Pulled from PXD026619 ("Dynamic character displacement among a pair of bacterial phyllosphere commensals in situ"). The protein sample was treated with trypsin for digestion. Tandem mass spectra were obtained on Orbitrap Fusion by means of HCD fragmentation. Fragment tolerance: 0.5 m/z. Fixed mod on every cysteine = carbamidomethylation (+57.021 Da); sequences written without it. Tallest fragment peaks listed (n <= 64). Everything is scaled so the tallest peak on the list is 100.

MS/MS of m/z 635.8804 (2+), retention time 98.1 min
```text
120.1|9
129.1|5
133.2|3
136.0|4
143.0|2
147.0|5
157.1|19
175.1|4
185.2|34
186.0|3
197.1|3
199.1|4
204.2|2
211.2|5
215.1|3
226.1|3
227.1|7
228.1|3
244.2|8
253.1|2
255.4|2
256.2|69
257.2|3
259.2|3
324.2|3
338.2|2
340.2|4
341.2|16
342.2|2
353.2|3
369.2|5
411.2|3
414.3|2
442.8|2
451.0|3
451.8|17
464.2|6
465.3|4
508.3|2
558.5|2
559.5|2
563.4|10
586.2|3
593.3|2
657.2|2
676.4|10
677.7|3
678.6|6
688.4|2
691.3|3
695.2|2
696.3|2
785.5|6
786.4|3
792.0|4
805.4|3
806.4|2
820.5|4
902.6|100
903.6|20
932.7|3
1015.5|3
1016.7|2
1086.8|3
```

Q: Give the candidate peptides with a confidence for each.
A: LAAIPELVFAAR (99%)

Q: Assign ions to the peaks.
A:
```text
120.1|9 Imm-F
129.1|5 none
133.2|3 none
136.0|4 none
143.0|2 none
147.0|5 none
157.1|19 y1-H2O or a2
175.1|4 y1
185.2|34 b2
186.0|3 none
197.1|3 none
199.1|4 none
204.2|2 none
211.2|5 none
215.1|3 none
226.1|3 none
227.1|7 none
228.1|3 none
244.2|8 none
253.1|2 none
255.4|2 none
256.2|69 b3
257.2|3 none
259.2|3 none
324.2|3 none
338.2|2 none
340.2|4 none
341.2|16 a4
342.2|2 none
353.2|3 none
369.2|5 b4
411.2|3 none
414.3|2 none
442.8|2 none
451.0|3 none
451.8|17 y8²⁺
464.2|6 y4
465.3|4 none
508.3|2 none
558.5|2 none
559.5|2 none
563.4|10 y5
586.2|3 none
593.3|2 none
657.2|2 none
676.4|10 y6
677.7|3 none
678.6|6 none
688.4|2 none
691.3|3 none
695.2|2 none
696.3|2 none
785.5|6 none
786.4|3 none
792.0|4 none
805.4|3 y7
806.4|2 none
820.5|4 none
902.6|100 y8
903.6|20 y8 iso1
932.7|3 none
1015.5|3 y9
1016.7|2 y9 iso1
1086.8|3 y10
```